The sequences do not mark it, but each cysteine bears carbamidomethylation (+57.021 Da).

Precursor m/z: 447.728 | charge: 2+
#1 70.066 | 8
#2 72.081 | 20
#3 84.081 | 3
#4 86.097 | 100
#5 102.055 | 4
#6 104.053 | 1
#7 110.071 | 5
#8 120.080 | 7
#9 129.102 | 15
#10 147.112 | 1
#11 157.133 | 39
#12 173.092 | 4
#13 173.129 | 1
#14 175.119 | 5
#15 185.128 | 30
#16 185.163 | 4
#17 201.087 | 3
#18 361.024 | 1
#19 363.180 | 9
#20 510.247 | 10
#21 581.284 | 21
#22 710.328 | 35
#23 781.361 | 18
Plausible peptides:
#1 LAEAFGMR, 99%
Modified residues: none
Molecular formula: C39H63N11O11S
Theoretical neutral mass: 893.4429 Da
Cleavages seen: 6 of 7
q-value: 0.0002
Protein: Glycerate dehydrogenase (hprA, Q88PT6)
Position in protein: 170-177
Fragment ions:
ion	m/z
y1	175.119
y3	363.180
y4	510.247
y5	581.284
y6	710.328
y7	781.361
b2	185.128
a2	157.133
int(AE-CO)	173.092
int(AE)	201.087
immonium L/I	86.097
immonium E	102.055
immonium M	104.053
immonium F	120.080

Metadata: Sample origin: Pseudomonas putida KT2440. Proteins were digested with trypsin. What were the spectra measured on? LTQ Orbitrap XL.